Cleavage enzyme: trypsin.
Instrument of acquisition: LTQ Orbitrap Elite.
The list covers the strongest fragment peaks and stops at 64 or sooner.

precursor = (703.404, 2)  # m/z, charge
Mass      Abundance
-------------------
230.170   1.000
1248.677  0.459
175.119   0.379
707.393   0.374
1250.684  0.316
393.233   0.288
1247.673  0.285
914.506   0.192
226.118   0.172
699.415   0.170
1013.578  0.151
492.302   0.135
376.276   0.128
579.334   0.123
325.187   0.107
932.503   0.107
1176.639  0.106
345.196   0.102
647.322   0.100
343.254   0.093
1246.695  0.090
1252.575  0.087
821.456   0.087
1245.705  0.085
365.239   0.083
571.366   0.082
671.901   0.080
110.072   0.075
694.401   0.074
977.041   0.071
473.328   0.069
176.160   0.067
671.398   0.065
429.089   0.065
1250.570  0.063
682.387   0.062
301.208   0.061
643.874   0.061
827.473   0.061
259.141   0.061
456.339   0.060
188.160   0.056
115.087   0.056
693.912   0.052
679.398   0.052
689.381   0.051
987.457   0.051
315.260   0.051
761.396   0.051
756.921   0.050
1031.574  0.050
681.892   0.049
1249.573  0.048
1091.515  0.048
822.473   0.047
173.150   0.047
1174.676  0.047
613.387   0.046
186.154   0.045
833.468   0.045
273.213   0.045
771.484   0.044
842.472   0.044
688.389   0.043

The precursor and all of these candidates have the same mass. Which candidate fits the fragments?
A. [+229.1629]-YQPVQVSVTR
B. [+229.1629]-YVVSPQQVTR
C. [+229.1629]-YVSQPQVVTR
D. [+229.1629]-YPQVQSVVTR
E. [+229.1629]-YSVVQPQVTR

The peptide is [+229.1629]-YVSQPQVVTR (C). Matching b and y ions: 6 for A, 6 for B, 11 for C, 7 for D and 6 for E.

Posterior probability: 0.99
Ions assigned:
mz,ion
175.119,y1
230.170,whole tag
259.141,y2-NH3
325.187,PQV internal
365.239,a1
393.233,b1
492.302,b2
579.334,b3
679.398,a4
682.387,y6-NH3
689.381,b4-H2O
694.401,precursor-H2O++
699.415,y6
707.393,b4
827.473,y7
914.506,y8
932.503,b6
1013.578,y9
1031.574,b7